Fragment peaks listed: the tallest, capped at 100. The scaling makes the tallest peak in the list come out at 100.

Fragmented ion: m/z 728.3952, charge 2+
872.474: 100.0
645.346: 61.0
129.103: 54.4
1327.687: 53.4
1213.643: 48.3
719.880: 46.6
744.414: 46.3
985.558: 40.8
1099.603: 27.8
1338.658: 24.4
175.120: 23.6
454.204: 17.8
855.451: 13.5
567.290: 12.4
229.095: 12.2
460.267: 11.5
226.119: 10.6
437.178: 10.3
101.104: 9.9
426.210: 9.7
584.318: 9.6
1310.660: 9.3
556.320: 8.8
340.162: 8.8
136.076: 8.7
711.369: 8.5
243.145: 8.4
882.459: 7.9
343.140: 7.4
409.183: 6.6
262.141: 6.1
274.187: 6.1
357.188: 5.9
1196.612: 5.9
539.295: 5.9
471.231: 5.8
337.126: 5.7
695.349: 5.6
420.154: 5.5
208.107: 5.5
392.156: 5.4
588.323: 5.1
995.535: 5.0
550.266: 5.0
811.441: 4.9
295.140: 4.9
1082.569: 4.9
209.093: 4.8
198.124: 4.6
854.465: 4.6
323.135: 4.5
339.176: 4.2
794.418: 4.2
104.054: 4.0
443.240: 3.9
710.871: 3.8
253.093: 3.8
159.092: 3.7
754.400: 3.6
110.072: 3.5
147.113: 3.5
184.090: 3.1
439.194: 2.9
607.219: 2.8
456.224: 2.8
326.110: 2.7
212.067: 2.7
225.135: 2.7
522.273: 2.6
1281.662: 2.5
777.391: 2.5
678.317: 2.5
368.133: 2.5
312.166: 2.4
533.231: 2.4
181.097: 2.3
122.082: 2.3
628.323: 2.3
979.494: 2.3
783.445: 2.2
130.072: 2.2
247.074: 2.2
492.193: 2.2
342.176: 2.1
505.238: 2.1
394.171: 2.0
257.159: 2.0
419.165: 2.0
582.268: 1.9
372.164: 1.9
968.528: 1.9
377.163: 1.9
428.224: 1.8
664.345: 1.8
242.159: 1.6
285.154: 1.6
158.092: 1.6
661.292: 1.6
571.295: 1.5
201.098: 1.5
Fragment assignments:
mz,ion
175.120,y1
274.187,y2
460.267,y3
588.323,y4
645.346,y5
744.414,y6
872.474,y7
985.558,y8
1099.603,y9
1213.643,y10
1327.687,y11
664.345,y11 2+
243.145,b2
357.188,b3
471.231,b4
584.318,b5
811.441,b7
1281.662,b11
158.092,y1-NH3
257.159,y2-NH3
443.240,y3-NH3
571.295,y4-NH3
628.323,y5-NH3
855.451,y7-NH3
428.224,y7-NH3 2+
968.528,y8-NH3
1082.569,y9-NH3
1196.612,y10-NH3
1310.660,y11-NH3
225.135,b2-H2O
226.119,b2-NH3
339.176,b3-H2O
340.162,b3-NH3
454.204,b4-NH3
567.290,b5-NH3
695.349,b6-NH3
794.418,b7-NH3
979.494,b9-NH3
556.320,a5
783.445,a7
719.880,prec-NH3 2+
201.098,int NN-CO
229.095,int NN
285.154,int QVG
342.176,int NNI
372.164,int GQW
159.092,imm. W
Peptide call: KNNNIQVGQWVR 99%
Calculated mass: 1454.7742 Da; Error: +1.1 ppm; Share of listed intensity explained: 69%; Bond coverage: 11 of 11; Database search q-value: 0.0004; Protein match: KOW domain-containing protein (GSPATT00023145001, A0E3V5); Protein's organism: Paramecium tetraurelia; Observed mass: 1454.776 Da; Order not fixed by the main ion series: none

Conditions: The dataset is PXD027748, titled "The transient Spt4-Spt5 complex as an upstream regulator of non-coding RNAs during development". Organism: Paramecium tetraurelia. The study examines the role of the Spt4-Spt5 elongation complex in germline non-coding transcription during meiosis in Paramecium tetraurelia. Cells expressing 3xFLAG-tagged Spt4mB or Spt5m, and control cells, were harvested at the start of the sexual cycle, and anti-FLAG pull-downs were analysed by mass spectrometry to identify interacting proteins. Recorded for this sample: material: whole-cell extract; time: beginning of sexual cycle (meiosis); medium: WGP medium, then starved; extract: anti-FLAG immunoprecipitate. Enzyme used for proteolysis: trypsin. Instrument for these spectra: Q Exactive.